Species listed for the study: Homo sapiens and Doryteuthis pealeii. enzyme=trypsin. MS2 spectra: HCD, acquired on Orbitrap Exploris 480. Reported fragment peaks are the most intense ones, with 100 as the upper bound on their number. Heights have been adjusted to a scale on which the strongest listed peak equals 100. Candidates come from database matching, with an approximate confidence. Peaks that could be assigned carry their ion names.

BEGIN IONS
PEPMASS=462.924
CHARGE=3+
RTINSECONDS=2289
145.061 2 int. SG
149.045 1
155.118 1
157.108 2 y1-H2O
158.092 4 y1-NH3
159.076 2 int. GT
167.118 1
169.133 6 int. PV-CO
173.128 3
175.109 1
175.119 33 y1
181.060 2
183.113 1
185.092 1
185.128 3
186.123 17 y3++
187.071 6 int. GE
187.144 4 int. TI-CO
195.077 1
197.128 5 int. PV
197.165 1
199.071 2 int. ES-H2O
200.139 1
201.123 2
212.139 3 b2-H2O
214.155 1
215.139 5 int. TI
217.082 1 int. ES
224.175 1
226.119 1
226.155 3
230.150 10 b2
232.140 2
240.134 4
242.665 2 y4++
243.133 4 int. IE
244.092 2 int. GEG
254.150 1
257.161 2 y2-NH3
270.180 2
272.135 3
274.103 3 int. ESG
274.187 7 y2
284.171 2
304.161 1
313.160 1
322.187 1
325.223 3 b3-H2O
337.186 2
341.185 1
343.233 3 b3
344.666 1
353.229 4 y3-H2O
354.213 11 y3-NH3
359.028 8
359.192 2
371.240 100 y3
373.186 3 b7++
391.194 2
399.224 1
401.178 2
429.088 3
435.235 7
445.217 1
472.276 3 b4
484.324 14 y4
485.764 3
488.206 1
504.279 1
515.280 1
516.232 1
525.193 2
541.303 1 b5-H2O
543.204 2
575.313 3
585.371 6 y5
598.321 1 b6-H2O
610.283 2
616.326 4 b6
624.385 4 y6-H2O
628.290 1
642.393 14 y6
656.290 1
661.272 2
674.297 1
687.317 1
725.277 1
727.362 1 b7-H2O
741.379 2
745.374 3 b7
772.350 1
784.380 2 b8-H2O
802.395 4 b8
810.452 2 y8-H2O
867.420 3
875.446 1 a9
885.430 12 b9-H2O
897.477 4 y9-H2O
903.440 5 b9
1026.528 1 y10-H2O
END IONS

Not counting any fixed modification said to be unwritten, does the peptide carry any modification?
Nope.

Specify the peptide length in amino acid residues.
Its length is 13 residues.

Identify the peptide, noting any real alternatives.
1) TKIESGEGTIPVR (prob. 99%)

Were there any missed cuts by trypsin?
The count is 1, after K2.